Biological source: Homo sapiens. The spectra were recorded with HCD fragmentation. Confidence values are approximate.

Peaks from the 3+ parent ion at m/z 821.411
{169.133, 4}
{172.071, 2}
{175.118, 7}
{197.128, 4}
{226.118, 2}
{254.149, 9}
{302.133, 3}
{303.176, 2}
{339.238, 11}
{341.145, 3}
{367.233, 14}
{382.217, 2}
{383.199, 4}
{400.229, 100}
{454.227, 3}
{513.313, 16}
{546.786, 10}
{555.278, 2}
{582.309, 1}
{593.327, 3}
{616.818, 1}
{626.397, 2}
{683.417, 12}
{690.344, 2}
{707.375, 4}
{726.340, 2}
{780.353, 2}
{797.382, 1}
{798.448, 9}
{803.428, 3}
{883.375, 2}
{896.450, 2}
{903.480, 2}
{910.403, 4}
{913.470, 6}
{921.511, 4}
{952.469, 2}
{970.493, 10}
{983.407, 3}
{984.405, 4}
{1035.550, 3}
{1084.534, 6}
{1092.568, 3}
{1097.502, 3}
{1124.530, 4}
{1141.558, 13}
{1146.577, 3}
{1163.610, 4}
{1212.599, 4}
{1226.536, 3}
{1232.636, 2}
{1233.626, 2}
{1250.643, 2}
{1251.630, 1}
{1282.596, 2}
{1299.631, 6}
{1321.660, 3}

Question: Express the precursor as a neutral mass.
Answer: Neutral mass = 3 × (m/z − 1.00728) = 2461.211 Da.

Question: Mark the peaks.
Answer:
mz,ion
175.118,y1 +R
303.176,y2 +Q
400.229,y3 +P
513.313,y4 +I
626.397,y5 +L
683.417,y6 +G
798.448,y7 +D
913.470,y8 +D
970.493,y9 +G
1084.534,y10 +N
1141.558,y11 +G
1212.599,y12 +A
1299.631,y13 +S
197.128,b2 +PV
254.149,b3 +G
367.233,b4 +L
593.327,b6 +PE
707.375,b7 +N
921.511,b9 +LT
1035.550,b10 +N
1092.568,b11 +G
1163.610,b12 +A
1250.643,b13 +S
1321.660,b14 +A
382.217,y3-H2O
383.199,y3-NH3
896.450,y8-NH3
1124.530,y11-NH3
1282.596,y13-NH3
690.344,b7-NH3
803.428,b8-NH3
903.480,b9-H2O
1146.577,b12-NH3
1232.636,b13-H2O
169.133,a2
339.238,a4
172.071,int NG
226.118,int PQ
341.145,int PEN
454.227,int LPEN
555.278,int PENLT

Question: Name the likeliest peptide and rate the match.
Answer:
  PVGLPENLTNGASAGNGDDGLIPQR (prob. 99%)

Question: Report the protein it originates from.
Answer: POTE ankyrin domain family member B2 (POTEB2, H3BUK9), residues 389 to 413 (shared; other genes: 4).

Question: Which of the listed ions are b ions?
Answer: b2, b3, b4, b6, b7, b9, b10, b11, b12, b13 and b14.

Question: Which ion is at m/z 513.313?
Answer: Assignment for m/z 513.313: y4, i.e. the last 4 residues (IPQR), charge 1+.